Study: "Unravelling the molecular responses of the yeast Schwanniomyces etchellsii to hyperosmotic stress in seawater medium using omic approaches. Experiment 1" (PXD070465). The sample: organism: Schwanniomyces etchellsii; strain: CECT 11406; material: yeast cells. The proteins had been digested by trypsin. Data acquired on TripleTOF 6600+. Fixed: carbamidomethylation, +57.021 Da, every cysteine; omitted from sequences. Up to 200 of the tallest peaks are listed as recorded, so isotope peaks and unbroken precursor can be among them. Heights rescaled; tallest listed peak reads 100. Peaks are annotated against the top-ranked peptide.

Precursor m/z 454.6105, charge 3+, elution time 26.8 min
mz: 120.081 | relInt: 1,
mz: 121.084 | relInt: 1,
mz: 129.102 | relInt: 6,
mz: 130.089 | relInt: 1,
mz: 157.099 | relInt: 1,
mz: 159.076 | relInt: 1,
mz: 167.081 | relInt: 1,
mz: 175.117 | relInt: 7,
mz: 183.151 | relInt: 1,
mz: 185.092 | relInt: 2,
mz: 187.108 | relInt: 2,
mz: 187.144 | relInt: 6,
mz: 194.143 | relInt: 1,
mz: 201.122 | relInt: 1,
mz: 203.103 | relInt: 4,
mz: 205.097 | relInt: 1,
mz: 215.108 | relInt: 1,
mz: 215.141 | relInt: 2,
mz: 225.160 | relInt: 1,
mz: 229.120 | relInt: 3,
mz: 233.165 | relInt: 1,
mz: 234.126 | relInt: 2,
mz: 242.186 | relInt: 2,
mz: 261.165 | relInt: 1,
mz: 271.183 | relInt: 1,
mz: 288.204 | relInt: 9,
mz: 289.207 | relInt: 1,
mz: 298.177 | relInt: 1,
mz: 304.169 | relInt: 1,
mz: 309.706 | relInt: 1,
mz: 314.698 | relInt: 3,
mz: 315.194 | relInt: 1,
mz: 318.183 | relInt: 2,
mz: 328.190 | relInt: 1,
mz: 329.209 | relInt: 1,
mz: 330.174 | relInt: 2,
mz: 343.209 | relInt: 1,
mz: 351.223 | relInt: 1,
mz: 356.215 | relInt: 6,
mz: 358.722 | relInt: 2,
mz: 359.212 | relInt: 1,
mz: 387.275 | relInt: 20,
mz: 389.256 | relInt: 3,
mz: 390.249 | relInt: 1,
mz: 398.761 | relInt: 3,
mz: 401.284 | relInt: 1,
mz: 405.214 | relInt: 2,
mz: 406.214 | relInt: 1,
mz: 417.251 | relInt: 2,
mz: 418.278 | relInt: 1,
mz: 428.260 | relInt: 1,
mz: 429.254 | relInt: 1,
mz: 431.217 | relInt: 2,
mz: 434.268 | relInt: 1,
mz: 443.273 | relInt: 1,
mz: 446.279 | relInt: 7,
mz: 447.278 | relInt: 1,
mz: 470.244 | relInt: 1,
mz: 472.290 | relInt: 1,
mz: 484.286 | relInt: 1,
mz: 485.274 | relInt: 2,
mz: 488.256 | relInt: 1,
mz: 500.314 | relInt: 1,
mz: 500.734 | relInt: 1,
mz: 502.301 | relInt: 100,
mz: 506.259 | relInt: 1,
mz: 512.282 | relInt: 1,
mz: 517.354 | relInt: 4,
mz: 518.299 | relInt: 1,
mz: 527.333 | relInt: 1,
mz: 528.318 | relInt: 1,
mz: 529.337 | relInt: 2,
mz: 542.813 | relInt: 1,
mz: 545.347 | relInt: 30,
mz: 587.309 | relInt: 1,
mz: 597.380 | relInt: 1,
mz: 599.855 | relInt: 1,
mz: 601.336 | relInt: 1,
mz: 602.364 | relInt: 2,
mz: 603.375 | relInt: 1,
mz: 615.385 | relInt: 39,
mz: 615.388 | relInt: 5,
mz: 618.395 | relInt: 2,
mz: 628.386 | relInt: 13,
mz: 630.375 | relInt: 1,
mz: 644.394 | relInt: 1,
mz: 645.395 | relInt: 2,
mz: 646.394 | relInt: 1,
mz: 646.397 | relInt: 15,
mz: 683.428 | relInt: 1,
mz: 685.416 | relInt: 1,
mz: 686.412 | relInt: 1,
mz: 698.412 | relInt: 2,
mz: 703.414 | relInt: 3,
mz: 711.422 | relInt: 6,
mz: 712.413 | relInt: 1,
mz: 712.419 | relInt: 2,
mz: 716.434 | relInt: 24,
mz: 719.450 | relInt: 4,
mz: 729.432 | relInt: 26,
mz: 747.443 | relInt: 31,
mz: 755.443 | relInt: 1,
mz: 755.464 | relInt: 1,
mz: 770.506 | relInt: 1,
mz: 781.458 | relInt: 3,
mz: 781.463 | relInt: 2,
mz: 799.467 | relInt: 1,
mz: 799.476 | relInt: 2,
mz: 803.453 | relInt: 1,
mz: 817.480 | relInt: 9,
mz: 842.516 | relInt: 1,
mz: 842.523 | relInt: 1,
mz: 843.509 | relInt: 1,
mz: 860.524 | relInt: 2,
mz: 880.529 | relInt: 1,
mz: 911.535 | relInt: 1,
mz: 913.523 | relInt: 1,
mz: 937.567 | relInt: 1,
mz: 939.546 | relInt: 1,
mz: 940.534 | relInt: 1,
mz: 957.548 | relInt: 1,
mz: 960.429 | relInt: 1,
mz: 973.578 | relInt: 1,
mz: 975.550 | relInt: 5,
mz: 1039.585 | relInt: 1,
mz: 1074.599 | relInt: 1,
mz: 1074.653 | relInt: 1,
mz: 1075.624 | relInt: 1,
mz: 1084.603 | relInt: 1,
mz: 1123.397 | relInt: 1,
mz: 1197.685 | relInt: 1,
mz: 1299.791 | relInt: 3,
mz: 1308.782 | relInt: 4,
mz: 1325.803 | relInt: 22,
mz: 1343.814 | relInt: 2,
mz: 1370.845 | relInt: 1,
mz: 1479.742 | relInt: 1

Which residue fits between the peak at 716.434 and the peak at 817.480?
Here the gap is 101.046, a match for threonine (T) with its residue mass of 101.048.

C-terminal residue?
That is arginine (R).

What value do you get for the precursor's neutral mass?
Multiplying (m/z − 1.00728) by 3 gives a neutral mass of 1360.810 Da.

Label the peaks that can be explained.
mz,ion
175.117,y1
288.204,y2
387.275,y3
194.143,y3^2
502.301,y4
615.385,y5
716.434,y6
358.722,y6^2
817.480,y7
973.578,y9
242.186,b2
389.256,b3
446.279,b4
545.347,b5
646.397,b6
747.443,b7
860.524,b8
975.550,b9
484.286,y4-H2O
485.274,y4-NH3
597.380,y5-H2O
799.476,y7-H2O
225.160,b2-NH3
429.254,b4-NH3
527.333,b5-H2O
528.318,b5-NH3
628.386,b6-H2O
314.698,b6-H2O^2
729.432,b7-H2O
842.516,b8-H2O
957.548,b9-H2O
517.354,a5
719.450,a7
129.102,int GV-CO
157.099,int GV
185.092,int TT-H2O
187.144,int TL-CO
203.103,int TT
205.097,int FG
215.141,int TL
229.120,int LD
304.169,int FGV
318.183,int LFG
328.190,int LDV
405.214,int FGVT
417.251,int LFGV
431.217,int TTLD
120.081,imm. F
289.207,y2 13C
406.214,int FGVT 13C

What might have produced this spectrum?
  KLFGVTTLDVLR 98%